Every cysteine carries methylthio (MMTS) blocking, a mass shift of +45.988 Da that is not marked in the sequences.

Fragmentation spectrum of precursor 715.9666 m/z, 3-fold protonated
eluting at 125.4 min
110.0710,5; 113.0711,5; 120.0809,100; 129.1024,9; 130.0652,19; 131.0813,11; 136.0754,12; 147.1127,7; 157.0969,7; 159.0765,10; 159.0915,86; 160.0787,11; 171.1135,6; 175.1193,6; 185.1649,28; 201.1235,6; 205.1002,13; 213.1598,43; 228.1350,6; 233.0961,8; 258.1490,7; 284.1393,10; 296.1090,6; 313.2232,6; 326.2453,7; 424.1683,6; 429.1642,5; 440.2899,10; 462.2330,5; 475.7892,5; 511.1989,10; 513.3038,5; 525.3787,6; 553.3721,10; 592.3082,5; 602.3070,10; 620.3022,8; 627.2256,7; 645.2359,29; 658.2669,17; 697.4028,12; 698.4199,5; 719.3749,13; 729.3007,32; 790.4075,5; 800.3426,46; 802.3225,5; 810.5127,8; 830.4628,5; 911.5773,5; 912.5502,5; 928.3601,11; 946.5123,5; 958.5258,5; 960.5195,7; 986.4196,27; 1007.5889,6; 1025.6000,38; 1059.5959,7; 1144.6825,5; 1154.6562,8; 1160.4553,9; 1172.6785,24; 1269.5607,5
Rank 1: MTPTDDTDPWWAAFSGACK (prob. 0.99)
Mods: only the fixed ones; Theoretical neutral mass: 2144.8642 Da; Mass error: +6.4 ppm; Explained intensity: 49%; Order taken from the database: M1-T2, P3-D8, P9-W10, G16-A17
What each peak is:
120.0809 → Imm-F
129.1024 → y1-H2O
147.1127 → y1
159.0915 → Imm-W
205.1002 → a2
233.0961 → b2
284.1393 → int PW
296.1090 → y2
424.1683 → y4
429.1642 → int PTDD
511.1989 → y5
645.2359 → int PTDDTD
658.2669 → y6
729.3007 → y7
800.3426 → y8
986.4196 → y9
1160.4553 → b10
1269.5607 → y11

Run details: Sample origin: Rattus norvegicus. The sample: strain: BXH6 recombinant inbred; material: liver; genotype: Tuft1 nonsense mutant. Digestion of the proteins employed trypsin. Note that the data were acquired on Orbitrap Exploris 480 with HCD fragmentation.